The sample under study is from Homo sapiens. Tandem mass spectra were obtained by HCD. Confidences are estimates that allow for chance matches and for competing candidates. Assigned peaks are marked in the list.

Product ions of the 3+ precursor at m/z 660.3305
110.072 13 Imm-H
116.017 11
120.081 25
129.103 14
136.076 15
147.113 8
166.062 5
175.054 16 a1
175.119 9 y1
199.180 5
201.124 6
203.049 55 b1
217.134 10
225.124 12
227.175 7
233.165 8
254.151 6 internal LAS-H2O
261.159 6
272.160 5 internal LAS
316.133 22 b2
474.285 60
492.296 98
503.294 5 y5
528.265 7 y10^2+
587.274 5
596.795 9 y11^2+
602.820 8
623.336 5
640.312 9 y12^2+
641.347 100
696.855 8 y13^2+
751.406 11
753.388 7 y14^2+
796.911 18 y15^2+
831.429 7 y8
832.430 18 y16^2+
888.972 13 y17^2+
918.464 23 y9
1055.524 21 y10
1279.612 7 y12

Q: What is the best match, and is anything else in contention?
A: [+42.0106]-C[+57.0215]LASLLSHHSAQELAGSR, very strong

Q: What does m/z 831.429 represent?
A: The ion observed at m/z 831.429 is y8. It represents the last 8 residues (AQELAGSR), charge 1+.

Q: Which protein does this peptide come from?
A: Hydroxymethylglutaryl-CoA synthase, mitochondrial (HMGCS2, P54868), residues 389 to 406.